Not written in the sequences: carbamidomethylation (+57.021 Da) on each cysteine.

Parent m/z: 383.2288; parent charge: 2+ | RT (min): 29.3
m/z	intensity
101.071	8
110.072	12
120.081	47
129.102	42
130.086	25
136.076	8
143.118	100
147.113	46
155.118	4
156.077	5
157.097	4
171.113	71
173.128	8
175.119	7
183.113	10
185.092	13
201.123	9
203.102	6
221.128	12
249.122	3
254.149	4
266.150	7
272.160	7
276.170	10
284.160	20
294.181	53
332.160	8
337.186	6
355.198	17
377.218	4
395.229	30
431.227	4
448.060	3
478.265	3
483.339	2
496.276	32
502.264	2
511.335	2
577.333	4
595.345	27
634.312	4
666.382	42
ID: VAVTTFK - very strong, 99%
PTMs: none
Theoretical neutral mass: 764.4432 Da
Error: -0.3 ppm
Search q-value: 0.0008
Measured neutral mass: 764.443 Da
Cleavage: one end was not made by the enzyme
Peak annotations:
| m/z | ion |
|---|---|
| 143.118 | a2+ |
| 171.113 | b2+ |
| 294.181 | y2+ |
| 120.081 | immonium F |
| 147.113 | y1+ |
| 129.102 | y1-H2O+ |
| 666.382 | y6+ |
| 496.276 | y4+ |
| 395.229 | y3+ |
| 595.345 | y5+ |
| 130.086 | y1-NH3+ |
| 185.092 | TT-H2O internal |
| 221.128 | TF-CO internal |
| 183.113 | VT-H2O internal |
| 276.170 | y2-H2O+ |
| 201.123 | VT internal |
| 173.128 | VT-CO internal |
| 272.160 | AVT internal |
| 203.102 | TT internal |
| 577.333 | y5-H2O+ |
| 254.149 | AVT-H2O internal |
| 377.218 | y3-H2O+ |
| 478.265 | y4-H2O+ |
| 249.122 | TF internal |

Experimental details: Species sampled: Synechococcus elongatus PCC 7942 = FACHB-805. Recorded for this sample: strain: PCC 7942; material: isolated thylakoid membranes; genotype: wild type; medium: BG11; treatment: growth light (40 µmol photons m-2 s-1); time: 14 days. Protease: trypsin. Source instrument: Q Exactive.